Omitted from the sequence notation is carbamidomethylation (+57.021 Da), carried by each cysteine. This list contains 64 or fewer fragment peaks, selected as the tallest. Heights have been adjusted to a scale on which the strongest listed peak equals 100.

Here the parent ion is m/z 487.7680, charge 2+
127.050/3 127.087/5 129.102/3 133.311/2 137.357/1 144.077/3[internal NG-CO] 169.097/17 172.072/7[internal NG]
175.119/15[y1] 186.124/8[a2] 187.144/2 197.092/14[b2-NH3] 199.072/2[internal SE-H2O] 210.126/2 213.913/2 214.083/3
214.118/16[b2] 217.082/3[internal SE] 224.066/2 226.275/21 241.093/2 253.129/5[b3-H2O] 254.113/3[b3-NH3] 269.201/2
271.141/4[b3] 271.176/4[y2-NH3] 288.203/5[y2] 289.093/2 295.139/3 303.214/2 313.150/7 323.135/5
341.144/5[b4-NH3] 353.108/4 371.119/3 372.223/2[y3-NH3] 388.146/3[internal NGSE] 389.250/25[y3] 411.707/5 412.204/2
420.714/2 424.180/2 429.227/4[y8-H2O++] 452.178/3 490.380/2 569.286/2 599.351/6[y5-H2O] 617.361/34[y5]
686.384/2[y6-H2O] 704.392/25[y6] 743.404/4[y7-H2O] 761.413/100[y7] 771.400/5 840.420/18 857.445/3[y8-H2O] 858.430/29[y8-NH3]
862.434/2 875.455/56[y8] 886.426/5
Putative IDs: {"VNGSEVTLR": "99%"}
Modified residues: none
Theoretical neutral mass: 973.5193 Da
Mass error: +2.2 ppm
Intensity explained: 73%
Bond coverage: 7 of 8
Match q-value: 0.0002
Source protein: isoleucine--tRNA ligase (CHLRE_16g651750v5, A8J9F3)
Residues: 1152-1160
Protein's organism: Chlamydomonas reinhardtii
Neutral mass: 973.521 Da

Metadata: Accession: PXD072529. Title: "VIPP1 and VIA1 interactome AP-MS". Organisms in this study: Synechocystis sp. PCC 6803 and Chlamydomonas reinhardtii. The sample: extract: co-immunoprecipitation eluate, in-gel trypsin digest. The protease here was trypsin. The technique used to fragment the peptides was HCD.